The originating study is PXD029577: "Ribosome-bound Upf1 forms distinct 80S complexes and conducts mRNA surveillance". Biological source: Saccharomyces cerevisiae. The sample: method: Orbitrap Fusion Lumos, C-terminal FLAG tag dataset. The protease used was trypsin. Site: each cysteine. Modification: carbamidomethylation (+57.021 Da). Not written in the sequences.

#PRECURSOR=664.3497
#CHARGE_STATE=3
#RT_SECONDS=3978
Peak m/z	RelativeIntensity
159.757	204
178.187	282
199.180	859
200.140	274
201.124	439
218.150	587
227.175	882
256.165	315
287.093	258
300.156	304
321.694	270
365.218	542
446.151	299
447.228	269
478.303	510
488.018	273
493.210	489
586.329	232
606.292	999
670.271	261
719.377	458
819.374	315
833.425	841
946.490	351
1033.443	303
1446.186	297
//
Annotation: [(606.292, "y5"), (227.175, "b2"), (199.180, "a2"), (833.425, "y7"), (218.150, "y2"), (493.210, "y4"), (719.377, "y6"), (201.124, "y2-NH3"), (200.140, "y2-H2O")]
Potential peptides:
1. IIIPDMTNFLNILDCAK, 90%
Molecular formula: C89H147N21O26S2 | Precursor mass error: +0.3 ppm | Share of listed intensity explained: 52% | Cleavages seen: 6 of 16 | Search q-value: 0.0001 | Measured neutral mass: 1990.027 Da | Order not shown by the fragments: I3-L10, D14-C15, A16-K17